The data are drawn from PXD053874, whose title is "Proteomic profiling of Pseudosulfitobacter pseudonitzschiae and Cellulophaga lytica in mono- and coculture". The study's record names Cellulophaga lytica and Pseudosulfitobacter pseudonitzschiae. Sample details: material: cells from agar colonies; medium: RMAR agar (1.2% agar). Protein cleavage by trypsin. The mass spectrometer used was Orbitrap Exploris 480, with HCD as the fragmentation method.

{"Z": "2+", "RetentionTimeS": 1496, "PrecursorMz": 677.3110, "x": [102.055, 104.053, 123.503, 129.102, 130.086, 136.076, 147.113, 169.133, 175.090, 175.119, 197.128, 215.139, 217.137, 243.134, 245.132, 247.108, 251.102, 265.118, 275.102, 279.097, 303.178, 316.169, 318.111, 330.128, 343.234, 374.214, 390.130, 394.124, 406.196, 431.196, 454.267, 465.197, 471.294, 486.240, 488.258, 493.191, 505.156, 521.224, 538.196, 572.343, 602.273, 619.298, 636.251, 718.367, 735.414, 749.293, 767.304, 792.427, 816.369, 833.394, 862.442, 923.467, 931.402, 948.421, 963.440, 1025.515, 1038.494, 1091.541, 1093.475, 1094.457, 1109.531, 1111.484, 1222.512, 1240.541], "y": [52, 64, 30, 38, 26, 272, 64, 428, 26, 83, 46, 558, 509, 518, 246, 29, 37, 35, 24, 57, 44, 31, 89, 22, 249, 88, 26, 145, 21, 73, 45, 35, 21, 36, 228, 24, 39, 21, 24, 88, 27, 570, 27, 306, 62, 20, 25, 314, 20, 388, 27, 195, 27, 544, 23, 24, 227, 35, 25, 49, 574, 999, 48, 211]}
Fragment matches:
ion	m/z
y9	1111.484
y5	619.298
a2	215.139
y8	948.421
b2	243.134
y7	833.394
y6	718.367
imm(Y)	136.076
y4	488.258
internal YDD	394.124
y3	374.214
y1	175.119
imm(M)	104.053
internal YD	279.097
imm(E)	102.055
y9-NH3	1094.457
y10-H2O	1222.512
y2	303.178
internal YD-CO	251.102
y5-NH3	602.273
y8-NH3	931.402
b5	636.251
y9-H2O	1093.475
internal YDDV	493.191
internal DDV	330.128
b4	521.224
b3	406.196
y7-NH3	816.369
Assignment: LEYDDVMNAQR
Confidence: near certain
Alternatives: none found
Matched intensity: 57%; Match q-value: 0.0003; Protein match: Protein translocase subunit SecA (secA, F0RFD6); Location: 797-807; Specificity: one end was not made by the enzyme